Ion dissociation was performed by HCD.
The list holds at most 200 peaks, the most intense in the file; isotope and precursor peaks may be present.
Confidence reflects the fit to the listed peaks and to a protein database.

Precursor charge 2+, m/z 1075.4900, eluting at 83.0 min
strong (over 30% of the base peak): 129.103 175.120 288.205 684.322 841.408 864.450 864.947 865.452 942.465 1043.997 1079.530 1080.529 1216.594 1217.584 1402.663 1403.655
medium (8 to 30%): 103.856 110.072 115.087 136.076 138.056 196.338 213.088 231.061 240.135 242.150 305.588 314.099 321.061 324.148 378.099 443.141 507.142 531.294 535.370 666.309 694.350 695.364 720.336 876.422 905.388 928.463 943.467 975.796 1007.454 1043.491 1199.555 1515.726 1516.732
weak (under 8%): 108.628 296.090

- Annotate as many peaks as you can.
  175.120 y1 +R
288.205 y2 +L
531.294 y4 +NE
694.350 y5 +Y
841.408 y6 +F
942.465 y7 +T
1079.530 y8 +H
1216.594 y9 +H
1402.663 y10 +W
1515.726 y11 +I
231.061 b2 +DD
378.099 b3 +M[Oxidation]
507.142 b4 +E
1199.555 y9-NH3
314.099 b3-CH4SO
443.141 b4-CH4SO
684.322 b6-CH4SO
1007.454 b8-CH4SO
1043.491 precursor-CH4SO^2
324.148 WH internal
110.072 imm(H)
136.076 imm(Y)
943.467 y7 iso1
1080.529 y8 iso1
1403.655 y10 iso1
1516.732 y11 iso1

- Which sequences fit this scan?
  #1 DDM[Oxidation]EKIWHHTFYNELR - 99%

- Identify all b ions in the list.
  b2, b3 and b4.

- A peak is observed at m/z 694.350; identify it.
  m/z 694.350 is y5: the last 5 residues (YNELR), charge 1+.

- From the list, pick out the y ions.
  y1, y2, y4, y5, y6, y7, y8, y9, y10 and y11.